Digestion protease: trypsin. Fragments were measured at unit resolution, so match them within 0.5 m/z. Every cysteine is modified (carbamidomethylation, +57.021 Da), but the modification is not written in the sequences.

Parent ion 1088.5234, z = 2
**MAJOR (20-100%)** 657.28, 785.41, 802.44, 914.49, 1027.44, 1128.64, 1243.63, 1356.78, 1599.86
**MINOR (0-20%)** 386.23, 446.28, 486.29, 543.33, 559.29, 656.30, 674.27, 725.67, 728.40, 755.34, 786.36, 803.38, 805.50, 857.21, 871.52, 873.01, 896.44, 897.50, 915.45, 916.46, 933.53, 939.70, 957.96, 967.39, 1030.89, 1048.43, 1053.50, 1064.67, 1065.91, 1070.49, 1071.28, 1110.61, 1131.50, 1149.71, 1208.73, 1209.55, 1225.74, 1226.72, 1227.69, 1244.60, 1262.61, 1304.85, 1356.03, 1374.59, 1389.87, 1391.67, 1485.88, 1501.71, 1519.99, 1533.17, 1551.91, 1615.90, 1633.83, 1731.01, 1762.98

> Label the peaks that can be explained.
mz,ion
486.29,y4
543.33,y5
657.28,y6
728.40,y7
785.41,y8
914.49,y9
1027.44,y10
1128.64,y11
1243.63,y12
1356.78,y13
1485.88,y14
1599.86,y15
1762.98,y16
933.53,b8
1048.43,b9
1149.71,b10
1262.61,b11
1391.67,b12
1633.83,b15
896.44,y9-H2O
1110.61,y11-H2O
1225.74,y12-H2O
1226.72,y12-NH3
873.01,y16-H2O^2
957.96,y18-H2O^2
559.29,b5-H2O
674.27,b6-NH3
802.44,b7-H2O
916.46,b8-NH3
1131.50,b10-H2O
1374.59,b12-NH3
1501.71,b14-H2O
1615.90,b15-H2O
386.23,a4
786.36,y8 iso1
1227.69,y12-NH3 iso1

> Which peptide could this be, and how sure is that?
* ENGLYNEIDTIEGANGPEIK, probability 99%

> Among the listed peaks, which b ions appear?
b8, b9, b10, b11, b12 and b15.

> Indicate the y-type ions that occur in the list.
y4, y5, y6, y7, y8, y9, y10, y11, y12, y13, y14, y15 and y16.

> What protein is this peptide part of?
Putative pyridoxal phosphate-dependent acyltransferase (SAV0550, P60121), residues 18 to 37.